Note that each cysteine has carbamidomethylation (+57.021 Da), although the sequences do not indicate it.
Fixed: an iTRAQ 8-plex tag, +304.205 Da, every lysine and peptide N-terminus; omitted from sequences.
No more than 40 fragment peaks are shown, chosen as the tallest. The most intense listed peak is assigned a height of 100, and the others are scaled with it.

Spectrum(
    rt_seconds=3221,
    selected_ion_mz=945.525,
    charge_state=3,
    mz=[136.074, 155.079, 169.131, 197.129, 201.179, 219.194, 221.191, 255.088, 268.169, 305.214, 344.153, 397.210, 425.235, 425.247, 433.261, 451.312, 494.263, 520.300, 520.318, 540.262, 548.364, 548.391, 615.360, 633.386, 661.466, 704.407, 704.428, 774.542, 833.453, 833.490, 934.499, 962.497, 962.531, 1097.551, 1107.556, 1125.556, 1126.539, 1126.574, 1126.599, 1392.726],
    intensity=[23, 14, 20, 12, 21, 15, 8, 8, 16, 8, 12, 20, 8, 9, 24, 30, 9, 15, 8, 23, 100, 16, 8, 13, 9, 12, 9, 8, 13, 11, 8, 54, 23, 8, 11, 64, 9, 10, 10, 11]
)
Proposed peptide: QSIAEEYPGLEPVLDDILPK (prob. 99%)
Modifications: only the fixed ones; Formula: C115[13C]14H208N28[15N]2O40
Explained peaks: 451.31 is y1 +K | 548.36 is y2 +P | 661.47 is y3 +L | 774.54 is y4 +I | 433.26 is b1 +Q | 520.30 is b2 +S | 633.39 is b3 +I | 704.43 is b4 +A | 833.45 is b5 +E | 962.50 is b6 +E | 1125.56 is b7 +Y | 1392.73 is b10 +PGL | 615.36 is b3-H2O | 1107.56 is b7-H2O | 155.08 is internal PG | 169.13 is internal PV-CO | 197.13 is internal PV | 425.24 is internal PVLD | 540.26 is internal PVLDD | 136.07 is imm Y

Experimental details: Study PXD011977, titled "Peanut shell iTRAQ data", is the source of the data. The sample material stems from Arachis hypogaea. The sample: run type: fraction series; material: shell; extract: high-pH reversed-phase peptide fraction; itraq channels: mixed treatment conditions. Protein digestion was performed with trypsin. What were the spectra measured on? TripleTOF 5600.